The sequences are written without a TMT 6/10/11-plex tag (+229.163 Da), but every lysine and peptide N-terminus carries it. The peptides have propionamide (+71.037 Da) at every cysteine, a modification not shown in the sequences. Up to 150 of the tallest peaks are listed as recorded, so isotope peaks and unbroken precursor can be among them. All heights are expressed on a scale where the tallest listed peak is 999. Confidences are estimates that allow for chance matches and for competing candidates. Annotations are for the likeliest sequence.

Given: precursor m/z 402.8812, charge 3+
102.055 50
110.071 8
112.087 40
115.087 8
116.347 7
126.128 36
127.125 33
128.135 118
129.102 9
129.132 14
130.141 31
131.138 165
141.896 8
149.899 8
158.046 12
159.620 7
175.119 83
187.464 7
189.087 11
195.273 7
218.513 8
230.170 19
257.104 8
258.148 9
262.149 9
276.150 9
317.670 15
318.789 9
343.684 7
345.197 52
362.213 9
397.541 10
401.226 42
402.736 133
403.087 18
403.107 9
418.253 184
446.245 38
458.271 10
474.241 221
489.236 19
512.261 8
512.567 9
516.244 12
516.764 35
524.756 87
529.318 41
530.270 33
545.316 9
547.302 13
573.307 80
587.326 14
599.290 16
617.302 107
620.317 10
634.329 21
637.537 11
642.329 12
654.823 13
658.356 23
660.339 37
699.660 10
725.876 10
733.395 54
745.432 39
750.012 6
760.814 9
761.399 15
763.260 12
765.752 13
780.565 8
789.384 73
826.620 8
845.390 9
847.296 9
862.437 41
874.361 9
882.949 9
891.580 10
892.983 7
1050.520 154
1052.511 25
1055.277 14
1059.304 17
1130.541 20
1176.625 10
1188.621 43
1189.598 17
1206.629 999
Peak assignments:
175.119: y1 +R
418.253: y3 +SR
547.302: y4 +E
634.329: y5 +S
317.670: y5 2+
733.395: y6 +V
862.437: y7 +E
345.197: b1 +D
474.241: b2 +E
573.307: b3 +V
660.339: b4 +S
789.384: b5 +E
516.764: b7 2+ +SR
401.226: y3-NH3
530.270: y4-NH3
617.302: y5-NH3
642.329: b4-H2O
446.245: a2
545.316: a3
1206.629: precursor
102.055: Imm-E
112.087: Imm-R-NH3
230.170: tag ion
126.128: tag reporter
127.125: tag reporter
128.135: tag reporter
129.132: tag reporter
130.141: tag reporter
131.138: tag reporter
Sequence: DEVSESRR
Conf.: 99%
Formula: C45[13C]4H84N15[15N]O19
Calculated monoisotopic mass: 1205.6203 Da
Mass error: +1.2 ppm
Protein: Neurofilament light polypeptide (Nefl, P08551)
Residues: 304-311
Order taken from the database: S6-R7

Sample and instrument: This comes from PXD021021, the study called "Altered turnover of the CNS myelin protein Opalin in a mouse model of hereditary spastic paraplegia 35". Species: Mus musculus. The study asks how loss of fatty acid 2-hydroxylase (FA2H), the cause of spastic paraplegia 35, changes the protein make-up of central nervous system myelin. Brain myelin from wild-type and FA2H knockout mice aged 6, 13 and 17 months was compared by TMT-labelled quantitative proteomics. Conditions of this sample: material: brain myelin; mixed conditions: wild type and FA2H knockout at 6, 13 and 17 months. Proteolysis: trypsin. The instrument in this experiment was LTQ Orbitrap Velos. Fragment m/z values are singly charged equivalents where a charge could be assigned, and as recorded otherwise.